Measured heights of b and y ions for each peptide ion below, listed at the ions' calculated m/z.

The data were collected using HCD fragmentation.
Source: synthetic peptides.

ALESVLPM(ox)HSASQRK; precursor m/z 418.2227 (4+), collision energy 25
(529.264,100) y9++, (585.806,25) y10++,
(185.128,13) b2, (353.178,10) y9+++,
(390.873,6) y10+++, (678.856,6) y12++,
(635.340,5) y11++, (480.738,4) y8++,
(813.433,4) y7, (407.220,3) y7++,
(314.171,2) b3, (452.907,2) y12+++,
(518.305,2) y4, (676.374,2) y6,
(576.790,1) b11++, (589.342,1) y5

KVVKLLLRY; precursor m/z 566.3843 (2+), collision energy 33
(904.598,100) y7, (805.529,62) y6,
(677.434,49) y5, (182.081,36) y1,
(1003.666,32) y8, (564.350,22) y4,
(228.171,17) b2, (452.803,11) y7++,
(327.239,10) b3, (403.268,8) y6++,
(451.266,8) y3, (475.847,7) b8++,
(338.182,5) y2, (502.337,5) y8++,
(455.334,4) b4, (568.418,4) b5

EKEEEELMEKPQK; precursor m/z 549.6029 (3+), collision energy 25
(695.332,100) y11++, (629.362,46) y5,
(760.402,43) y6, (437.247,40) y7++,
(372.224,28) y3, (380.705,28) y6++,
(630.811,24) y10++, (500.319,19) y4,
(774.315,18) b6, (147.113,17) y1,
(501.768,16) y8++, (566.289,16) y9++,
(686.819,14) b11++, (887.399,11) b7,
(250.663,9) y4++, (750.848,9) b12++,
(873.486,9) y7, (258.145,7) b2,
(387.187,6) b3, (444.203,6) b7++,
(315.184,5) y5++, (645.273,4) b5,
(759.379,4) y12++, (387.661,3) b6++,
(516.230,3) b4, (1147.482,3) b9,
(509.724,2) b8++, (1002.529,2) y8,
(1018.440,2) b8

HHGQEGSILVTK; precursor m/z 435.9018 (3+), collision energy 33
(248.160,100) y2, (275.125,75) b2,
(460.313,68) y4, (347.229,53) y3,
(147.113,35) y1, (460.205,34) b4,
(230.606,32) b4++, (717.451,20) y7,
(573.397,19) y5, (733.301,18) b7,
(660.429,16) y6, (295.128,15) b5++,
(323.638,14) b6++, (332.147,14) b3,
(646.269,10) b6, (138.066,8) b2++,
(367.154,8) b7++, (589.248,6) b5,
(166.577,4) b3++, (230.660,3) y4++,
(959.469,3) b9, (287.202,2) y5++,
(423.696,1) b8++

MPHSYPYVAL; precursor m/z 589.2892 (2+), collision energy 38
(132.102,100) y1, (203.139,82) y2,
(616.255,47) b5, (876.371,46) b7,
(366.159,29) b3, (357.157,21) b6++,
(453.191,18) b4, (713.308,15) b6,
(975.439,8) b8, (229.101,3) b2,
(438.689,3) b7++, (302.207,2) y3

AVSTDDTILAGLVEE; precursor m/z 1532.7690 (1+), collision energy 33
(690.294,100) b7, (803.378,74) b8,
(589.246,36) b6, (474.219,31) b5,
(1044.521,30) b11, (171.113,22) b2,
(916.462,22) b9, (258.145,18) b3,
(987.499,18) b10, (376.171,9) y3

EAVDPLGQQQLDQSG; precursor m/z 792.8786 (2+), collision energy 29
(201.087,100) b2, (810.399,68) b8,
(415.182,56) b4, (291.130,50) y3,
(163.071,48) y2, (1179.600,47) b11,
(1170.575,44) y11, (938.458,43) b9,
(625.319,36) b6, (1066.516,34) b10,
(300.155,29) b3, (682.341,29) b7,
(647.299,27) y6, (519.241,24) y5

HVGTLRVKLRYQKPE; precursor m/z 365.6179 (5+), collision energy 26
(477.293,100) y11+++, (467.261,49) y7++,
(439.598,43) y10+++, (237.135,41) b2,
(245.113,41) y2, (332.698,29) b6++,
(294.156,22) b3, (529.982,21) y13+++,
(410.719,18) y6++, (510.975,18) y12+++,
(484.625,13) b12+++, (395.204,11) b4,
(527.323,11) b13+++, (148.060,7) y1,
(382.232,7) b7++, (531.309,7) y8++,
(311.843,6) y7+++, (373.208,6) y3,
(446.280,6) b8++, (335.550,2) b9+++,
(387.584,2) b10+++, (441.938,2) b11+++,
(580.843,1) y9++